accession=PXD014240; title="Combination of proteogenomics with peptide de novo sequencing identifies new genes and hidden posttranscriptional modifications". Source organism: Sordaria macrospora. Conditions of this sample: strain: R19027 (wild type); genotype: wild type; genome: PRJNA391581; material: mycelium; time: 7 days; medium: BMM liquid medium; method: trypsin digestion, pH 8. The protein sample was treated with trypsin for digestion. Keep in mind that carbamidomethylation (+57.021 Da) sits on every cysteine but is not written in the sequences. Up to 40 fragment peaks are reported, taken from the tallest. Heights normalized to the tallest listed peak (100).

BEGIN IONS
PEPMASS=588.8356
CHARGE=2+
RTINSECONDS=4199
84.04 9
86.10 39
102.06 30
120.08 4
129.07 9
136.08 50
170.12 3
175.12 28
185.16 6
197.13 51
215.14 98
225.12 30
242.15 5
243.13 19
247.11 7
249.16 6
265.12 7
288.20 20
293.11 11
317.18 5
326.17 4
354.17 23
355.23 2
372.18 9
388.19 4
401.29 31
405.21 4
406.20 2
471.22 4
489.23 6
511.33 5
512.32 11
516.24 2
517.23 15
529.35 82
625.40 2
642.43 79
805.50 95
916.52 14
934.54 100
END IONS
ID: EIEYLQLLR
Probability correct: 0.99
Modified residues: none | Elemental formula: C54H89N13O16 | Intensity explained: 88% | Bond coverage: 7 of 8 | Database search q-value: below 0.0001 | Protein match: non-specific serine/threonine protein kinase (SMACR_03134, A0A8S9A0L4)
Identified fragments: [(84.04, "imm(E-18)"), (86.10, "imm(L/I)"), (102.06, "a1"), (136.08, "imm(Y)"), (175.12, "y1"), (215.14, "a2"), (225.12, "b2-18"), (242.15, "internal LQ"), (243.13, "b2"), (265.12, "internal EY-28"), (288.20, "y2"), (293.11, "internal EY"), (354.17, "b3-18"), (355.23, "internal LQL"), (372.18, "b3"), (388.19, "internal IEY-18"), (401.29, "y3"), (405.21, "internal YLQ"), (406.20, "internal IEY"), (511.33, "y4-18"), (512.32, "y4-17"), (517.23, "b4-18"), (529.35, "y4"), (625.40, "y5-17"), (642.43, "y5"), (805.50, "y6"), (916.52, "y7-18"), (934.54, "y7")]